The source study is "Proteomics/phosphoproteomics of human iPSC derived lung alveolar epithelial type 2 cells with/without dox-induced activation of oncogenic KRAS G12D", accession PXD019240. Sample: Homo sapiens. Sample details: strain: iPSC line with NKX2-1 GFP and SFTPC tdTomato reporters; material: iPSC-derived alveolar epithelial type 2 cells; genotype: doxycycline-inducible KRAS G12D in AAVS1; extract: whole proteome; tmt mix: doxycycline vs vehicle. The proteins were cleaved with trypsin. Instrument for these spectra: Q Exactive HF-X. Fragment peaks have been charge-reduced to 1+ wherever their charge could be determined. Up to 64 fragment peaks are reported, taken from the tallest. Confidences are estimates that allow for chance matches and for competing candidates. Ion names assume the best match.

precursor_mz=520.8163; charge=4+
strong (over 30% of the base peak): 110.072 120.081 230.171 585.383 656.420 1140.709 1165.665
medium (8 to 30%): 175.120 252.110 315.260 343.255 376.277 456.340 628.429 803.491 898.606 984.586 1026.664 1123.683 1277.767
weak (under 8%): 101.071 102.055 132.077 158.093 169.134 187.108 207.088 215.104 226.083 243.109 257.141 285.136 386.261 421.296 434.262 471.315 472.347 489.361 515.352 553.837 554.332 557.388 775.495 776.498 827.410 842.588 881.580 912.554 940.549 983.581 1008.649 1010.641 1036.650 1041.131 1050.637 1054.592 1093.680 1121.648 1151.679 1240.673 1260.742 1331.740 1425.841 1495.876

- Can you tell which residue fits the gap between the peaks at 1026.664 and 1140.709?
  A residue mass of 114.043, that of asparagine (N), matches the observed gap of 114.045.

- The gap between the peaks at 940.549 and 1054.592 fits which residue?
  Measured gap 114.043 versus residue mass 114.043: a match to asparagine (N).

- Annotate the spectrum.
  y1 at 175.12, y5++ at 421.30, y6 at 898.61, y7 at 1026.66, y8 at 1140.71, y9 at 1277.77, y11 at 1495.88, b1 at 343.26, b2 at 456.34, b3 at 585.38, b4 at 656.42, b5 at 803.49, b6 at 940.55, b7 at 1054.59, y1-NH3 at 158.09, y2-NH3 at 515.35, y6-NH3 at 881.58, y8-NH3 at 1123.68, y9-NH3 at 1260.74, a1 at 315.26, a3 at 557.39, a4 at 628.43, a5 at 775.50, a6 at 912.55, int NQ at 243.11, int HN at 252.11, int FH-CO at 257.14, int FH at 285.14, immonium Q at 101.07, immonium E at 102.06, immonium H at 110.07, immonium F at 120.08, intact tag at 230.17

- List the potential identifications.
    (tmt)-LLEAFHNQGPVIK(tmt)R - 99%